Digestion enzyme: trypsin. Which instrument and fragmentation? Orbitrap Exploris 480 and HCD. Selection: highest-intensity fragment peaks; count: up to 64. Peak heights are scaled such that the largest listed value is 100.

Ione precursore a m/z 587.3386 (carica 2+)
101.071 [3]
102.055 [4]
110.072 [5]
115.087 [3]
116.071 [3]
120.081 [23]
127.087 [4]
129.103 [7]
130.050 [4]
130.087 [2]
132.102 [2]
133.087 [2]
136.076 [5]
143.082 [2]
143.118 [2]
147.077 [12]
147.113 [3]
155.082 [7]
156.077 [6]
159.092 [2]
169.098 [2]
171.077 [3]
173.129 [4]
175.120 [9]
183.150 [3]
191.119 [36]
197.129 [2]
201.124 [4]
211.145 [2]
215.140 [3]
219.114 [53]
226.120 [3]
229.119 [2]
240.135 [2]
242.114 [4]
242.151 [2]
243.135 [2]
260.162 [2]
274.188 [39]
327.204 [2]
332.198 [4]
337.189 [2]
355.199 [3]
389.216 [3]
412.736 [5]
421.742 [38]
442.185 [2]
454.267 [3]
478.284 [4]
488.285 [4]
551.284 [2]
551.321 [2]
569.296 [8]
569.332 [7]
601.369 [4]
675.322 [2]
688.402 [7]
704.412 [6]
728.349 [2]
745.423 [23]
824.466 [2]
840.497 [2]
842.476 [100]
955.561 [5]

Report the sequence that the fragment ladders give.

Neutral mass 1172.663 Da (precursor m/z 587.3386, 2+).

y series, C-terminal end first, starting from the mass of water plus a proton (19.018):
y1 175.120: +156.102 = R
y2 274.188: +99.068 = V
y3 389.216: +115.028 = D
y4 488.285: +99.069 = V
y5 601.369: +113.084 = L/I
y6 688.402: +87.033 = S
y7 745.423: +57.021 = G
y8 842.476: +97.053 = P
y9 955.561: +113.085 = L/I
Between the last y ion and the whole peptide (MH+): 218.11 = tentatively A + F, order unknown

Reading the b ions from the N-terminus, with a proton (1.007) as the start:
b2 219.114: +218.107 = tentatively A + F, order unknown
b3 332.198: +113.084 = L/I

These singly charged ions give only part of the sequence: <gap 218.107>LPGSLVDVR. Read L as L or I.

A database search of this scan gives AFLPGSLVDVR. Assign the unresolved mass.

AF accounts for the 218.107 gap (calc. 218.106).
Total: 1172.655 Da calculated, 1172.663 Da from the precursor.

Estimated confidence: 0.99
Peak assignments:
mz,ion
120.081,imm(F)
127.087,internal PG-CO
155.082,internal PG
173.129,internal SL-CO
175.120,y1
183.150,internal LP-CO
191.119,a2
201.124,internal SL
211.145,internal LP
219.114,b2
242.114,internal PGS
274.188,y2
332.198,b3
355.199,internal LPGS
389.216,y3
412.736,y8-H2O++
421.742,y8++
454.267,internal PGSLV
478.284,y9++
488.285,y4
569.296,internal PGSLVD
601.369,y5
688.402,y6
745.423,y7
824.466,y8-H2O
842.476,y8
955.561,y9